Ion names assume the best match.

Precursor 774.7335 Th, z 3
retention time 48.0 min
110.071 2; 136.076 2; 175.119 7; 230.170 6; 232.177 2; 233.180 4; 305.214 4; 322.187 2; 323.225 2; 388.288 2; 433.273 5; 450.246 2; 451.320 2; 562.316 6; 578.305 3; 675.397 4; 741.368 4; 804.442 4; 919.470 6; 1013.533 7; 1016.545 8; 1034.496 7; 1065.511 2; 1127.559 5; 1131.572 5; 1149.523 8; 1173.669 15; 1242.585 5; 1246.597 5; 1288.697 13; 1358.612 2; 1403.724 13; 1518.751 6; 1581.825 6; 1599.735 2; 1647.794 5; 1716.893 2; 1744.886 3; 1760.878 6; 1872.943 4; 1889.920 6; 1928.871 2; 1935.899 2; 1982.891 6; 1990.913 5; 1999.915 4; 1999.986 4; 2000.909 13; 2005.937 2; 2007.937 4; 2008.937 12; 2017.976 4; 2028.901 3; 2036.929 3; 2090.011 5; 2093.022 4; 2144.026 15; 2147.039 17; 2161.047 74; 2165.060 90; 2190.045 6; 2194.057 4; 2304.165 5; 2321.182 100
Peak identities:
y1 175.119
y2 322.187
y3 450.246
y4 578.305
y5 741.368
y6 1173.669
y7 1288.697
y8 1403.724
y9 1518.751
y10 1647.794
y11 1760.878
y12 1889.920
b1 433.273
b2 562.316
b3 675.397
b4 804.442
b5 919.470
b6 1034.496
b7 1149.523
b8 1581.825
b9 1744.886
b10 1872.943
a9 1716.893
Y immonium 136.076
intact tag 305.214
Proposed sequence: (tmtpro)-QELEDN(deam)DK(tmtpro)YQQFR
Confidence: firm, 99%
Mods: a TMTpro tag on the N-terminus, deamidation on N6 and a TMTpro tag on K8 | Formula: C89[13C]14H158N22[15N]4O34 | Mass error: +0.1 ppm | Explained intensity: 24% | Bonds covered: 12 of 12 | Observed mass: 2321.179 Da | Stretches of unproven order: none

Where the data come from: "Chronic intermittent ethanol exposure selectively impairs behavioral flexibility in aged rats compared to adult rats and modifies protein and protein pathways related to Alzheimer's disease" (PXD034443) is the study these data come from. Species sampled: Rattus norvegicus. Recorded for this sample: material: hippocampus; time: aged (70 weeks old at start); tmt mix: ethanol gavage and water gavage rats; fraction: 14. Enzymatic digestion was performed using trypsin. The instrument in this experiment was Q Exactive HF.